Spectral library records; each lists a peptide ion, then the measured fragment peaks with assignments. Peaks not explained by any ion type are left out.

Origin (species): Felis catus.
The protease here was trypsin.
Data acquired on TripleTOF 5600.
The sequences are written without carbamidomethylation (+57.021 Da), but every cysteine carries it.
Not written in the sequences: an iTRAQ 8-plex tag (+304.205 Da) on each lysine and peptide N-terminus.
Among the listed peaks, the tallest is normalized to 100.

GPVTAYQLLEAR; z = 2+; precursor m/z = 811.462
136.076 | 4 (imm. Y)
158.093 | 2 (y1-NH3)
175.120 | 7 (y1)
229.128 | 2 (y2-NH3)
246.157 | 11 (y2)
305.213 | 4 (tag ion)
362.233 | 16 (b1)
558.347 | 3 (b3)
659.399 | 2 (b4)
730.440 | 5 (b5)
892.494 | 4 (y7)
963.532 | 5 (y8)
1064.561 | 8 (y9)
1134.664 | 2 (b8)
1260.685 | 9 (y11)
1621.912 | 100 (precursor)
Probability: 99%

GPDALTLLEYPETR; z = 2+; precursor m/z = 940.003
175.119 | 12 (y1)
276.166 | 9 (y2)
305.209 | 4 (tag ion)
362.233 | 16 (b1)
485.242 | 4 (y4-NH3)
502.261 | 5 (y4)
574.308 | 12 (b3)
645.342 | 4 (b4)
665.319 | 15 (y5)
972.560 | 5 (b7)
1085.624 | 4 (b8)
1214.669 | 5 (b9)
1305.691 | 12 (y11)
1878.997 | 100 (precursor)
Probability: 99%

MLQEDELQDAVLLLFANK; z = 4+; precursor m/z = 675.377
102.056 | 7 (imm. E)
187.071 | 10 (internal DA)
199.181 | 9 (internal LL-CO)
227.065 | 9 (internal ED-H2O)
227.174 | 10 (internal LL)
242.149 | 15 (internal LQ)
244.094 | 19 (internal QD)
245.076 | 16 (internal ED)
286.140 | 17 (internal DAV)
305.208 | 27 (tag ion)
315.129 | 19 (internal QDA)
357.177 | 10 (internal LQD)
399.222 | 12 (internal DAVL)
408.255 | 13 (a1)
436.252 | 100 (b1)
451.313 | 30 (y1)
521.345 | 10 (a2)
548.333 | 10 (y2-NH3)
549.332 | 51 (b2)
565.357 | 57 (y2)
636.406 | 25 (y3)
677.401 | 32 (b3)
783.473 | 23 (y4)
806.438 | 17 (b4)
896.534 | 13 (y5)
921.455 | 26 (b5)
1050.501 | 37 (b6)
1163.601 | 15 (b7)
Probability: 99%

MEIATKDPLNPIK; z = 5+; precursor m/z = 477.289
102.056 | 7 (imm. E)
104.055 | 8 (imm. M)
305.212 | 33 (tag ion)
331.233 | 8 (y3++)
408.256 | 13 (a1)
436.248 | 59 (b1)
451.316 | 79 (y1)
537.305 | 11 (a2)
564.400 | 18 (y2)
565.295 | 100 (b2)
649.377 | 28 (internal TKD)
661.450 | 25 (y3)
678.390 | 12 (b3)
720.418 | 25 (internal ATKD)
749.422 | 8 (b4)
Probability: 99%

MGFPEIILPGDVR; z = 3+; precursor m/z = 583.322
158.092 | 14 (y1-NH3)
175.118 | 42 (y1)
199.106 | 7 (internal PE-CO)
227.102 | 19 (internal PE)
270.108 | 13 (internal PGD)
274.186 | 100 (y2)
433.264 | 23 (y8-NH3++)
436.250 | 25 (b1)
493.272 | 24 (b2)
526.265 | 9 (y5-NH3)
543.288 | 50 (y5)
612.353 | 11 (a3)
640.334 | 42 (b3)
656.361 | 12 (y6)
769.446 | 8 (y7)
866.433 | 29 (b5)
Probability: 90%

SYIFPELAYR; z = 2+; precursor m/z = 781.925
136.076 | 12 (imm. Y)
158.092 | 3 (y1-NH3)
175.119 | 16 (y1)
321.157 | 4 (y2-NH3)
340.190 | 4 (internal PEL)
392.247 | 10 (b1)
522.297 | 9 (y4)
527.312 | 3 (a2)
537.293 | 3 (b2-H2O)
555.309 | 9 (b2)
668.388 | 13 (b3)
731.376 | 5 (y6-NH3)
748.408 | 11 (y6)
815.450 | 4 (b4)
895.478 | 13 (y7)
1008.564 | 8 (y8)
1041.561 | 5 (b6)
1171.615 | 12 (y9)
1562.848 | 100 (precursor)
Probability: 99%